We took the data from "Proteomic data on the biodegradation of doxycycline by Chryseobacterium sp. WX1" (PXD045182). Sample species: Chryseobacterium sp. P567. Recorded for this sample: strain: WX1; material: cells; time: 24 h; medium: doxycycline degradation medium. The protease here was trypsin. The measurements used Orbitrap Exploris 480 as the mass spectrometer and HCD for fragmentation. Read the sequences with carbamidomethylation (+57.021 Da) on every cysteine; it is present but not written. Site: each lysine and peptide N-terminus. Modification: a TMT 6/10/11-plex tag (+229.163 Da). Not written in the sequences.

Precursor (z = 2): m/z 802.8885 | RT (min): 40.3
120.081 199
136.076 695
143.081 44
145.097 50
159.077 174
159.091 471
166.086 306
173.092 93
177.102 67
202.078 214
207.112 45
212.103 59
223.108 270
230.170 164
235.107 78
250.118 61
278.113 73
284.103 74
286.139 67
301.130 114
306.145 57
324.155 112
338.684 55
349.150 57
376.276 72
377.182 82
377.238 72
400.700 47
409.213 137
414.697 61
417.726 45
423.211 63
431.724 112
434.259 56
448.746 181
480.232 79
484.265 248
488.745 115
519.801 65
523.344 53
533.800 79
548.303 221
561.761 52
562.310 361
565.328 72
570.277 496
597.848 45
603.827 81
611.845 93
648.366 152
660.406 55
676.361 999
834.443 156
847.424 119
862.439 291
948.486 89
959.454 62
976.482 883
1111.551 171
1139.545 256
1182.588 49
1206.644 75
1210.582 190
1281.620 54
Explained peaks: Imm-F = 120.081; Imm-Y = 136.076; int(AA) = 143.081; int(AT-28) = 145.097; int(TG) = 159.077; Imm-W = 159.091; y1 = 166.086; int(AT) = 173.092; int(YA-28) = 207.112; y2 = 223.108; tag ion = 230.170; int(YA) = 235.107; int(NY-28) = 250.118; int(NY) = 278.113; int(WN) = 301.130; y3-18 = 306.145; y3 = 324.155; int(NYA) = 349.150; y4-18 = 377.182; b1 = 377.238; b2 = 434.259; b3 = 548.303; a4 = 648.366; b4 = 676.361; a5 = 834.443; b5 = 862.439; a6 = 948.486; b6-17 = 959.454; b6 = 976.482; a7 = 1111.551; b7 = 1139.545; a8 = 1182.588; b8 = 1210.582; b9 = 1281.620
Sequences that fit:
1. FGNQWNYAATGF	99%
Chemical formula: C73[13C]4H102N17[15N]O20 | Explained intensity: 67% | Backbone bonds with an ion: 11 of 11 | Observed mass: 1603.762 Da | Termini: one end was not made by the enzyme